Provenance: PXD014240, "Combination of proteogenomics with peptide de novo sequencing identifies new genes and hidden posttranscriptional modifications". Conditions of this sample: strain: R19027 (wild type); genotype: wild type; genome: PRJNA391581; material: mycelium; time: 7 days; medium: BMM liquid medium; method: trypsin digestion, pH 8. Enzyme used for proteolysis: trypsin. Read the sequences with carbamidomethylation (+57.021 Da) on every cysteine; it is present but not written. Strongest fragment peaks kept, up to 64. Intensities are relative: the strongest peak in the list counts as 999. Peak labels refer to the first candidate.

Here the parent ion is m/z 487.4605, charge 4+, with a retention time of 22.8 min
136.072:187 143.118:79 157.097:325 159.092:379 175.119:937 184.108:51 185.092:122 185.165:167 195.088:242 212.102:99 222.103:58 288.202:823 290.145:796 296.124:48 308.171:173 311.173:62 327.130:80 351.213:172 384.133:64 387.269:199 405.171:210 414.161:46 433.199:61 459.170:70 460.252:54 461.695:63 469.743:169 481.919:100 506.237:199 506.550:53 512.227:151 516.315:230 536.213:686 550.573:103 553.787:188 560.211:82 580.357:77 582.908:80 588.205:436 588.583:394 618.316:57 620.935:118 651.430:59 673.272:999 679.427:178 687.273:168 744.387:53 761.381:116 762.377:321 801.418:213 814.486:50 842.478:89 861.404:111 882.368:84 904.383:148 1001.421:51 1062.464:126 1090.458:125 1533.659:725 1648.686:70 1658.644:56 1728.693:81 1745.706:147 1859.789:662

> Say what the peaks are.
157.097 a2+, 159.092 Imm-W, 175.119 y1+, 184.108 internal PN-CO, 185.092 b2+, 212.102 internal PN, 290.145 y2+, 327.130 internal PND, 384.133 internal HMD, 405.171 y3+, 414.161 b4+, 536.213 y4+, 673.272 y5+, 1533.659 y12+, 1648.686 y13+, 1745.706 y14-NH3+, 1859.789 y15+

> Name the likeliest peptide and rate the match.
SPNDSRYPNGWHMDDR
Match probability: 0.99
Alternative assignments: nothing close